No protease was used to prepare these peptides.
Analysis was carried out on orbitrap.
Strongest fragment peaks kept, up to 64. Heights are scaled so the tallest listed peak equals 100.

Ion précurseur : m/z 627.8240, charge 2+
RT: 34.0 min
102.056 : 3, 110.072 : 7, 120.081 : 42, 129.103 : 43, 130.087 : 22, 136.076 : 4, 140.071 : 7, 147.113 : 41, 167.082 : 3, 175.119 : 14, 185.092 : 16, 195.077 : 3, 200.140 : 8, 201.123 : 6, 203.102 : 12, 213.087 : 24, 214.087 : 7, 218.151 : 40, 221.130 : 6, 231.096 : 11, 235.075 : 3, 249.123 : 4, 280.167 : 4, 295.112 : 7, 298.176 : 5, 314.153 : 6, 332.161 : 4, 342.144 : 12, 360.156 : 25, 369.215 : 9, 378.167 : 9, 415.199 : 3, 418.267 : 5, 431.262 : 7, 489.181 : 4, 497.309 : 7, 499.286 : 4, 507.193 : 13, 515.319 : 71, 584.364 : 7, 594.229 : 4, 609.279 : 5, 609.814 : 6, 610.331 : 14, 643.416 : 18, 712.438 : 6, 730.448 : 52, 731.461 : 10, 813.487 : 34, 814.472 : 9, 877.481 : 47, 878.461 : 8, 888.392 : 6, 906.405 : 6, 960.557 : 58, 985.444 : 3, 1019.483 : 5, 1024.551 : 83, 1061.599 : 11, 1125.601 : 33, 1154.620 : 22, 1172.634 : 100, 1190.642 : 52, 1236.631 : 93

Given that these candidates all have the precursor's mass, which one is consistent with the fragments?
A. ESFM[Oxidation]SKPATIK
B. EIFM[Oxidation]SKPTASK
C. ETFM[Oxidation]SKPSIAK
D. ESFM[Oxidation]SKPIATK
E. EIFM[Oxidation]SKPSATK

The answer is C. Matched b and y ions by option: 2 for A, 2 for B, 11 for C, 2 for D and 2 for E.

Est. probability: 99%
Fragment ions:
102.06	a1
120.08	Imm-F
129.10	y1-H2O
130.09	y1-NH3
147.11	y1
167.08	int. PS-H2O
185.09	int. PS
200.14	y2-H2O
201.12	y2-NH3
203.10	a2
213.09	b2-H2O
218.15	y2
221.13	int. TF-CO
231.10	b2
235.08	int. M[Oxidation]S
249.12	int. TF
280.17	int. PSI-H2O
295.11	int. FM[Oxidation]
298.18	int. PSI
360.16	b3-H2O
369.22	int. PSIA
378.17	b3
418.27	y4
497.31	y5-H2O
507.19	b4-H2O
515.32	y5
594.23	b5-H2O
643.42	y6
712.44	y7-H2O
730.45	y7
813.49	y8-CH4SO
877.48	y8
906.41	b8-H2O
960.56	y9-CH4SO
1019.48	b9-H2O
1024.55	y9
1061.60	y10-CH4SO
1125.60	y10